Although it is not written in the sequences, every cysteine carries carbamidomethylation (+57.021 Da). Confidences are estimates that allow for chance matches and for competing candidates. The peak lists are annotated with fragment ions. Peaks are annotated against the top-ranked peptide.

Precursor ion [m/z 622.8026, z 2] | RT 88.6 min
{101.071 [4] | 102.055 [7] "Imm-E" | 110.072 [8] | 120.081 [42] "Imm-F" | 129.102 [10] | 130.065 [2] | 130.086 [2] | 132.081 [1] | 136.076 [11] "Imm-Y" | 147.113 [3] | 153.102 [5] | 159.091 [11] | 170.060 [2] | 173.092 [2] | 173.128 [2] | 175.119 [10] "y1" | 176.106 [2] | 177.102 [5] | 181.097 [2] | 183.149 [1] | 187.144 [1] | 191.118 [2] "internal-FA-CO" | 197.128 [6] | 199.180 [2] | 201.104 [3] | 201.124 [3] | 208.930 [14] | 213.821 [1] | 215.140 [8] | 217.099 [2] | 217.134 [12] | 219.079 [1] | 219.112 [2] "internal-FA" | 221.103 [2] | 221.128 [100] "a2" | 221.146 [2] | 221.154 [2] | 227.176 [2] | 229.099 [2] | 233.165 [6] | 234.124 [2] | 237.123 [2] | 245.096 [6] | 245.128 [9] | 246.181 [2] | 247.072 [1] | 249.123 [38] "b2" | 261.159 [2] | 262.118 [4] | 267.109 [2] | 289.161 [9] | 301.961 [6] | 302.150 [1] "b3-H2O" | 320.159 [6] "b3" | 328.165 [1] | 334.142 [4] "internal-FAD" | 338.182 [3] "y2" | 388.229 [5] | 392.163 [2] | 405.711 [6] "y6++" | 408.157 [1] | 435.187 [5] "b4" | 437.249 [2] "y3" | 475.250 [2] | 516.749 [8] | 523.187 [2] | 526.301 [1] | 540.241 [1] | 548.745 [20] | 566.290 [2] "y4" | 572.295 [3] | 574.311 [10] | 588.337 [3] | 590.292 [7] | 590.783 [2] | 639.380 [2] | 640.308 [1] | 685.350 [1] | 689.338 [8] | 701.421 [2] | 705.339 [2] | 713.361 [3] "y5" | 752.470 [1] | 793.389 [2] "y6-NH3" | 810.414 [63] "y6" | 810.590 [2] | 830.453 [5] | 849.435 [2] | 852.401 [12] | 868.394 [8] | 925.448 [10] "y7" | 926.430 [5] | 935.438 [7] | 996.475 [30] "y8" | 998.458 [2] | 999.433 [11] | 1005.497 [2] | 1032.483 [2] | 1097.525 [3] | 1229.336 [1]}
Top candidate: TFADPFEVYR (confidence 0.99)
Chemical formula: C59H81N13O17
Error: +2.7 ppm
Matched intensity: 52%
Bonds covered: 8 of 9
Precursor neutral mass: 1243.591 Da
Order not shown by the fragments: T1-F2
Likely also present: FPM[Oxidation]YDWVGGR (2+), giving b2 245.128, y3 289.161, y4 388.229, b3 392.163, y5 574.311, y6 689.338, y7 852.401, y8 999.433

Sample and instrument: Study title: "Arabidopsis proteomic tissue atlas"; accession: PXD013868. Organism of origin: Arabidopsis thaliana. Conditions of this sample: strain: Columbia-0; genotype: wild type. Digest: trypsin. Instrument and fragmentation method: Q Exactive HF, HCD.